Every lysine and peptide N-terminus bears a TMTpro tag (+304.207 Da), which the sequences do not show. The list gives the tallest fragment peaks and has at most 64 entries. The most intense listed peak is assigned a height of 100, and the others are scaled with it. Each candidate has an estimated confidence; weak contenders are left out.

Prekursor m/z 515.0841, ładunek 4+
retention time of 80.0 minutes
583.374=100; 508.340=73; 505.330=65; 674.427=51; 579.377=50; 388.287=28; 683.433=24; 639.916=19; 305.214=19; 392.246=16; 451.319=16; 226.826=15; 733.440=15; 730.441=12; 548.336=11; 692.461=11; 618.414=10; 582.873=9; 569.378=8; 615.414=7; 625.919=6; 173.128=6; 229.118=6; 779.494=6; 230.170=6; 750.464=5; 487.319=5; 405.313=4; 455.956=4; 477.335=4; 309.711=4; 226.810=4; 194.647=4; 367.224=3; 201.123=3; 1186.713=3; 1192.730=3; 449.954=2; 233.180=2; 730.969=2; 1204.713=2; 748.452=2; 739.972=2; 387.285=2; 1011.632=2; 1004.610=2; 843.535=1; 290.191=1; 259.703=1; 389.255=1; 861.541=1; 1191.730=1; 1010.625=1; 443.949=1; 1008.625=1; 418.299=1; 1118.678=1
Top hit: SIIDKLSLAGK
Probability: 99%
Formula: C75[13C]21H168N16[15N]6O25
Calculated mass: 2056.3078 Da
Precursor error: -0.2 ppm
Bonds covered: 10 of 10
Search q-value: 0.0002
Neutral mass: 2056.307 Da
Marked peaks:
583.374=100 "b5^2+"; 508.340=73 "y2"; 505.330=65 "b2"; 674.427=51 "b7-H2O^2+"; 579.377=50 "y3"; 388.287=28 "?"; 683.433=24 "b7^2+"; 639.916=19 "b6^2+"; 305.214=19 "tag ion"; 392.246=16 "b1"; 451.319=16 "y1"; 226.826=15 "?"; 733.440=15 "b4"; 730.441=12 "?"; 548.336=11 "internal DK"; 692.461=11 "y4"; 618.414=10 "b3"; 582.873=9 "?"; 569.378=8 "?"; 615.414=7 "?"; 625.919=6 "?"; 173.128=6 "internal LS-CO"; 229.118=6 "internal ID"; 779.494=6 "y5"; 230.170=6 "?"; 750.464=5 "?"; 487.319=5 "b2-H2O"; 405.313=4 "?"; 455.956=4 "?"; 477.335=4 "a2"; 309.711=4 "?"; 226.810=4 "?"; 194.647=4 "?"; 367.224=3 "?"; 201.123=3 "internal LS"; 1186.713=3 "?"; 1192.730=3 "?"; 449.954=2 "?"; 233.180=2 "?"; 730.969=2 "b8-H2O^2+"; 1204.713=2 "?"; 748.452=2 "internal DKLS"; 739.972=2 "b8^2+"; 387.285=2 "?"; 1011.632=2 "?"; 1004.610=2 "?"; 843.535=1 "?"; 290.191=1 "y3^2+"; 259.703=1 "?"; 389.255=1 "?"; 861.541=1 "?"; 1191.730=1 "?"; 1010.625=1 "?"; 443.949=1 "?"; 1008.625=1 "?"; 418.299=1 "?"; 1118.678=1 "?"

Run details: Peptides were produced with trypsin as the protease. Acquisition was done on Orbitrap Fusion Lumos.